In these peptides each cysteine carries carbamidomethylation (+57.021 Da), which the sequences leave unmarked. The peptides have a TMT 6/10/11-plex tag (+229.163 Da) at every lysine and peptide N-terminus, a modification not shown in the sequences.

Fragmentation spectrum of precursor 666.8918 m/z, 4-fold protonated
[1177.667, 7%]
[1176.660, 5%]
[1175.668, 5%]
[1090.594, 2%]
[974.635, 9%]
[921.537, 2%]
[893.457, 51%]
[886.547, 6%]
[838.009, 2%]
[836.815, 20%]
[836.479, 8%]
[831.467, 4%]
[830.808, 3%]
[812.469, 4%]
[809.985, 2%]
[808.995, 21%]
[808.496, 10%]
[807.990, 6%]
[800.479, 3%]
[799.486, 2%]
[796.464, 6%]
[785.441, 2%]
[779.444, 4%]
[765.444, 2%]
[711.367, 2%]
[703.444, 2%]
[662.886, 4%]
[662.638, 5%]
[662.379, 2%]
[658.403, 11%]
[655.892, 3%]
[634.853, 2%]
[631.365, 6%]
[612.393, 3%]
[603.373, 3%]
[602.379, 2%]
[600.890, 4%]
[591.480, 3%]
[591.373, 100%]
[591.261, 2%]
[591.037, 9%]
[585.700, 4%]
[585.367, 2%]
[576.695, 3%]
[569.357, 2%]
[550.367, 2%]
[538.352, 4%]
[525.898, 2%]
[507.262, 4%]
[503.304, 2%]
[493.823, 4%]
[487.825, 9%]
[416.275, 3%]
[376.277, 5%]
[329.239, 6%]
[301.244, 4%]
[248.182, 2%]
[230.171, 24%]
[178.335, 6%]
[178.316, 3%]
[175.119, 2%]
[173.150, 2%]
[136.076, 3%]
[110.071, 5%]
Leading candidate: VSSQFDPNKQTPSGKK
Confidence: confident
Mods: only the fixed ones | Chemical formula: C107[13C]16H202N26[15N]4O34 | Error: -1.4 ppm | Intensity explained: 54% | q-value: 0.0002 | Species: Homo sapiens | Observed mass: 2663.538 Da
Interpreted peaks: 376.277 y1, 974.635 y5, 487.825 y5^2, 538.352 y6^2, 602.379 y7^2, 886.547 y10^2, 591.373 y10^3, 779.444 y15^3, 329.239 b1, 416.275 b2, 503.304 b3, 631.365 b4, 893.457 b6, 301.244 a1, 662.638 precursor-NH3^4, 230.171 intact tag, 662.886 precursor-NH3^4 iso1

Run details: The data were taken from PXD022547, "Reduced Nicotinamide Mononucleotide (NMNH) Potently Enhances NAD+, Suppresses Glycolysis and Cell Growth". The sample was obtained from Homo sapiens. Recorded for this sample: material: cultured cells. Digest: trypsin. Which instrument and fragmentation? Orbitrap Fusion Lumos and HCD.